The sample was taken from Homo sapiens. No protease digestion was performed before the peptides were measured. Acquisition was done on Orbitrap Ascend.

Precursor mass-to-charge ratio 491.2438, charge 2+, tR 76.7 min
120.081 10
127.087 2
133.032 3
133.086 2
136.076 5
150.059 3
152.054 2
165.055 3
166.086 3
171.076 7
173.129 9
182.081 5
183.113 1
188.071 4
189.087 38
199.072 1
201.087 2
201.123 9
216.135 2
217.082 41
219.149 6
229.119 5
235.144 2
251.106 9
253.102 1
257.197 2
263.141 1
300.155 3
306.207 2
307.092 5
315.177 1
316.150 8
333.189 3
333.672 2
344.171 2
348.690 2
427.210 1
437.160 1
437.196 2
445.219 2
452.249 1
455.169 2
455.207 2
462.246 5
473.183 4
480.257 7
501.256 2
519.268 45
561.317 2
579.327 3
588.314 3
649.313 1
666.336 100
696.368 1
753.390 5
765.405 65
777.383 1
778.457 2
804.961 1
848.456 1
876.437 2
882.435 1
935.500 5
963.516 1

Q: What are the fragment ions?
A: 462.246 y_3, 519.268 y_4, 666.336 y_5, 333.672 y_5(2+), 765.405 y_6, 217.082 b_2, 316.150 b_3, 777.383 b_7, 344.171 y_2-NH3, 445.219 y_3-NH3, 501.256 y_4-H2O, 649.313 y_5-NH3, 876.437 y_7-H2O, 199.072 b_2-H2O, 189.087 a_2, 201.123 int. EV-CO, 229.119 int. EV, 315.177 int. GTR, 120.081 Imm-F

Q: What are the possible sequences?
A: SEVFGTRW
Estimated probability: 0.99